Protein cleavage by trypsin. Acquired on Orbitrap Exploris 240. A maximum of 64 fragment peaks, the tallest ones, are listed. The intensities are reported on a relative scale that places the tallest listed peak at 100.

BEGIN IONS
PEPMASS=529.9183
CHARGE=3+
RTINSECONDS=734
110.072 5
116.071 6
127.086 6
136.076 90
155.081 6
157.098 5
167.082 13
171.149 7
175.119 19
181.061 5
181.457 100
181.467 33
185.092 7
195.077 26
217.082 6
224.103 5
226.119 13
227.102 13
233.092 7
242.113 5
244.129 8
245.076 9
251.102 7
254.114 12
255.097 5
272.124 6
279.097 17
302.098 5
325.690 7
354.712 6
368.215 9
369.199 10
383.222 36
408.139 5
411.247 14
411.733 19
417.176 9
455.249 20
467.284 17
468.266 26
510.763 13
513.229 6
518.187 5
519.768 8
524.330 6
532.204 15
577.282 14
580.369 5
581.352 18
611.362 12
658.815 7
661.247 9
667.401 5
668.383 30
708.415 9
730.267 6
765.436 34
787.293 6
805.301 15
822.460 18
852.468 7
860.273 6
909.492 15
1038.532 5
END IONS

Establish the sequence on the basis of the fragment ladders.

The uncharged mass of the precursor at m/z 529.9183 (3+) is 1586.733 Da.

y ladder as read from the C-terminus, with water plus a proton (19.018) as the base:
y1 175.119: +156.101 = R
y2 369.199: +194.080 = H(+57.02)
y3 468.266: +99.067 = V
y4 581.352: +113.086 = L/I
y5 668.383: +87.031 = S
y6 765.436: +97.053 = P
y7 822.460: +57.024 = G
y8 909.492: +87.032 = S
y9 1038.532: +129.040 = E
Interval from the last y ion to the full peptide (MH+): 549.21 = an unresolved gap

These singly charged ions give only part of the sequence: <gap 549.21>ESGPSLVH[+57.0215]R. I and L are not distinguished.

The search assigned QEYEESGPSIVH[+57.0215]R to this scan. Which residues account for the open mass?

- QEYE: calculated 549.207, observed 549.21
Its calculated mass is 1586.732 Da, and the precursor gives 1586.733.

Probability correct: 90%
Peak annotations:
| m/z | ion |
|---|---|
| 175.119 | y1 |
| 369.199 | y2 |
| 468.266 | y3 |
| 581.352 | y4 |
| 668.383 | y5 |
| 765.436 | y6 |
| 383.222 | y6 2+ |
| 822.460 | y7 |
| 411.733 | y7 2+ |
| 909.492 | y8 |
| 455.249 | y8 2+ |
| 1038.532 | y9 |
| 519.768 | y9 2+ |
| 325.690 | y5-H2O 2+ |
| 510.763 | y9-H2O 2+ |
| 532.204 | b4-H2O |
| 661.247 | b5-H2O |
| 805.301 | b7-H2O |
| 127.086 | internal GP-CO |
| 155.081 | internal GP |
| 157.098 | internal PS-CO |
| 167.082 | internal PS-H2O |
| 185.092 | internal PS |
| 217.082 | internal ES |
| 224.103 | internal SGP-H2O |
| 242.113 | internal SGP |
| 110.072 | imm(H) |
| 136.076 | imm(Y) |